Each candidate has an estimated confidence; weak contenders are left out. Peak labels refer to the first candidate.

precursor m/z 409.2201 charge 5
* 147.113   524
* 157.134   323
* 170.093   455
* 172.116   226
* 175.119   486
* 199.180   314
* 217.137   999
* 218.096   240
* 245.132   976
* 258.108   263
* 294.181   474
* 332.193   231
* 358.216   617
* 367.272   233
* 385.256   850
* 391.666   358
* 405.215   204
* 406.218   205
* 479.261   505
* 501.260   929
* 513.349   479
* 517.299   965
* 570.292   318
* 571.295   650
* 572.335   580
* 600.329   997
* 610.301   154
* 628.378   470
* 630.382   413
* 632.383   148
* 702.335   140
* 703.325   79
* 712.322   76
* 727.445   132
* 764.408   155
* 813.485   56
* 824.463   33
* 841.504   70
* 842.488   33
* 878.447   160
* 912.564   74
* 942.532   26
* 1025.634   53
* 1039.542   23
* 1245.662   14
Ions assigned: {"y1+ +R": 175.12, "y3+ +PL": 385.26, "y4+ +K": 513.35, "y5+ +D": 628.38, "y6+ +V": 727.45, "y8+ +TN": 942.53, "b2+ +MI": 245.13, "b3+ +L": 358.22, "y7-NH3+": 824.46, "a2+": 217.14}
Best match: MILIQDGSQNTNVDKPLR
Match probability: 99%
Modified residues: none
Elemental formula: C86H148N26O29S
Precursor mass error: +0.7 ppm
Intensity explained: 32%
Bonds covered: 8 of 17
From protein: Far upstream element-binding protein 2 (Khsrp, Q3U0V1)
Species: Mus musculus
Neutral mass: 2041.064 Da
Residues the ladder does not order: M1-I2, I4-N10, T11-N12, P16-L17
Probably co-isolated: AITHLNNNFMFGQK (4+), giving y1+ 147.11, y3+ 332.19, y4+ 479.26, y5+ 610.30, b7+ 764.41, b8+ 878.45

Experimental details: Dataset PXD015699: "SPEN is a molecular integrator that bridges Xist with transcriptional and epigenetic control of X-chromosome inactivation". This sample is of Mus musculus origin. Experimental condition: material: nuclear extract; extract: GFP-trap immunoprecipitate. The peptides come from proteins digested with trypsin. Tandem mass spectra were obtained on Q Exactive HF-X by means of HCD fragmentation.